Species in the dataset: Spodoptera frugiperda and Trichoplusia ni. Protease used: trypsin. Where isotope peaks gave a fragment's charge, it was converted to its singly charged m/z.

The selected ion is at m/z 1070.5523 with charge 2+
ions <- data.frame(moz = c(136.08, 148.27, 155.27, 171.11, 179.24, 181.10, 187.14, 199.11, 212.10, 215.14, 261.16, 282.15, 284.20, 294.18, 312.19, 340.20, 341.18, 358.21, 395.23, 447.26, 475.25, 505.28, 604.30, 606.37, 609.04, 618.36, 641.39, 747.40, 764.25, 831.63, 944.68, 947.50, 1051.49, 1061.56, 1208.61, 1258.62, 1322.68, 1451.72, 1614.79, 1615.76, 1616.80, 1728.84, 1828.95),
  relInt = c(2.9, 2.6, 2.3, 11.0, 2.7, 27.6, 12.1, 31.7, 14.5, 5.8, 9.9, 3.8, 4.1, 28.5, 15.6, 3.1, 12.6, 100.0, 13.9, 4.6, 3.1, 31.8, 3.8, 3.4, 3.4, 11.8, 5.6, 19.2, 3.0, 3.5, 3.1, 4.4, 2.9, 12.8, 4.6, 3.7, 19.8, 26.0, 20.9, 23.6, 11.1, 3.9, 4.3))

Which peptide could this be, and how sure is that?
LTPTIYENFNSIELFPNK
Match confidence: 99%

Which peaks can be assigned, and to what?
mz,ion
136.08,immonium Y
171.11,TP-CO internal
181.10,TP-H2O internal
187.14,a2
199.11,TP internal
212.10,PN internal
215.14,b2
261.16,y2
284.20,a3
294.18,b3-H2O
312.19,b3
340.20,y3-H2O
341.18,y3-NH3
358.21,y3
395.23,b4-H2O
475.25,PTIY internal
505.28,y4
604.30,PTIYE internal
618.36,y5
747.40,y6
947.50,y8
1061.56,y9
1208.61,y10
1322.68,y11
1451.72,y12
1614.79,y13

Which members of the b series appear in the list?
b2 and b3.

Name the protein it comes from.
RNA methyltransferase (LOC118266925, A0A2H1WLZ8, Spodoptera frugiperda), residues 604 to 621 (other genes whose proteins hold it: 1).

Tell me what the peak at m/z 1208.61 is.
You are looking at y10 at m/z 1208.61, which corresponds to the last 10 residues (FNSIELFPNK), charge 1+.

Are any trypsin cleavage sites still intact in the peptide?
No missed sites.